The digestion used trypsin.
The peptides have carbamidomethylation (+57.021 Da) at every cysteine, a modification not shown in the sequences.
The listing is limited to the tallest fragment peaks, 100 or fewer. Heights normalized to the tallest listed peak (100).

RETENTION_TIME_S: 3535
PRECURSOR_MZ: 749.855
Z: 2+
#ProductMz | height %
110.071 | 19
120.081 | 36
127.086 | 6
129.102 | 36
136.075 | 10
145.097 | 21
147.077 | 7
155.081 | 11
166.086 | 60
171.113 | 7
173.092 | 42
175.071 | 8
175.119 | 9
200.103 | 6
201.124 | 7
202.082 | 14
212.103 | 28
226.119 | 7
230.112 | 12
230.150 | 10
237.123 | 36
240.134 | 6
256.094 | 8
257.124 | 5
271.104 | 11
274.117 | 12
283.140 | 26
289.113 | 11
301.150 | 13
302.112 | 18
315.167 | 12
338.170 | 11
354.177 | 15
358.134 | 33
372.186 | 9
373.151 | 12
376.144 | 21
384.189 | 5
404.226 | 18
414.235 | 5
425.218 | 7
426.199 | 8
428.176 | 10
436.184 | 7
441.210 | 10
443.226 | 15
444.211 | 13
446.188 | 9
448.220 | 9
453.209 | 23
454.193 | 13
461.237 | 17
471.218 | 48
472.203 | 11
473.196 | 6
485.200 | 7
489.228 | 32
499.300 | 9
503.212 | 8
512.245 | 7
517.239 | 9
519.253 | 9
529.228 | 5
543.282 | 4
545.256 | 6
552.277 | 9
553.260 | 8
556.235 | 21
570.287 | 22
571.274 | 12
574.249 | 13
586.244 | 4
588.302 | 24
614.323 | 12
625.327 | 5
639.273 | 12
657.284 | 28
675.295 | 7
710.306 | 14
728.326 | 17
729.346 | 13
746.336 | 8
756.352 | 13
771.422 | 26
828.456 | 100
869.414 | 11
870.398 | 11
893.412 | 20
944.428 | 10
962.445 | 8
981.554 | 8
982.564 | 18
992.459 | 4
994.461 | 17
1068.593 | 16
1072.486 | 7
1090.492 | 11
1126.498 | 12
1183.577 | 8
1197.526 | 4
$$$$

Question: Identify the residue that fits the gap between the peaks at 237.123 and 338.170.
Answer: Spacing 101.047 -> threonine (T), residue mass 101.048.

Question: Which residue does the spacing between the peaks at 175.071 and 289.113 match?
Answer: The gap amounts to 114.042; the matching residue is asparagine (N) at residue mass 114.043.

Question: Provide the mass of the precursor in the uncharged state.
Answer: The neutral mass is 1497.695 Da, from (m/z − 1.00728) × 2.

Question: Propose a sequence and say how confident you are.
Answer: SSNSLVTDSAAGATAF - 0.99

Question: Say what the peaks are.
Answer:
166.09 → y1
471.22 → b5-H2O
120.08 → imm F
237.12 → y2
358.13 → b4-H2O
489.23 → b5
212.10 → int SAA-H2O
588.30 → b6
570.29 → b6-H2O
376.14 → b4
461.24 → a5
301.15 → int AGAT
230.11 → int SAA
571.27 → b6-NH3
315.17 → int NSL
289.11 → b3
271.10 → b3-H2O
472.20 → b5-NH3
338.17 → y3
1090.49 → b12
944.43 → b10-H2O
448.22 → y5-H2O
519.25 → y6-H2O
962.45 → b10
175.07 → b2
1072.49 → b12-H2O
147.08 → a2
200.10 → int AAG
414.24 → int NSLV
992.46 → y11-H2O